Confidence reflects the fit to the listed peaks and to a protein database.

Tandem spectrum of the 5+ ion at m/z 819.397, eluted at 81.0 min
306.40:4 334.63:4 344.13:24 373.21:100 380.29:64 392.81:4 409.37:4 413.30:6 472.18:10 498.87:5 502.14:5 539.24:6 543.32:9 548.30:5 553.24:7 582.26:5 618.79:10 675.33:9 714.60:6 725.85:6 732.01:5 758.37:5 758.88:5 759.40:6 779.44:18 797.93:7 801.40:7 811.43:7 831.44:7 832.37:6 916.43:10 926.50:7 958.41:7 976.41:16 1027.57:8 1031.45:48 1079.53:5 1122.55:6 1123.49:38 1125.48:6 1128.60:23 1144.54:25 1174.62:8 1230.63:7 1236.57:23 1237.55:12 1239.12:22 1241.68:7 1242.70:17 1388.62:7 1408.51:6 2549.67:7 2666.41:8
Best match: ALDRC[Carbamidomethyl]SEGSFLLTTFPRPVTVEPMDQ[Deamidated]LDDEEGLPEK 45%; else ALDRC[Carbamidomethyl]SEGSFLLTTFPRPVTVEPMDQLDDEEGLPEK with an M+1 precursor 45%
Either deamidation, or the instrument picked a heavier isotope.
Protein: Non-POU domain-containing octamer-binding protein (NONO, Q15233)
Measured neutral mass: 4091.949 Da
Ions assigned (first sequence):
y3	373.21
y5	543.32
y7	801.40
y8	916.43
y9	1031.45
y10	1144.54
y12	1388.62
b7	832.37
b9	976.41
b10	1123.49
b11	1236.57
b11(2+)	618.79
b12(2+)	675.33
b13(2+)	725.85
b21(2+)	1174.62
b22(2+)	1239.12
b9-H2O	958.41
b10-H2O(2+)	553.24
b22-NH3(2+)	1230.63
internal PMD	344.13

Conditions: Source species: Homo sapiens. Sample details: strain: U2OS; treatment: hydroxyurea; time: 2 h; extract: His10-SUMO-2 conjugate purification (denaturing). Enzyme: trypsin. Peptide fragmentation: HCD.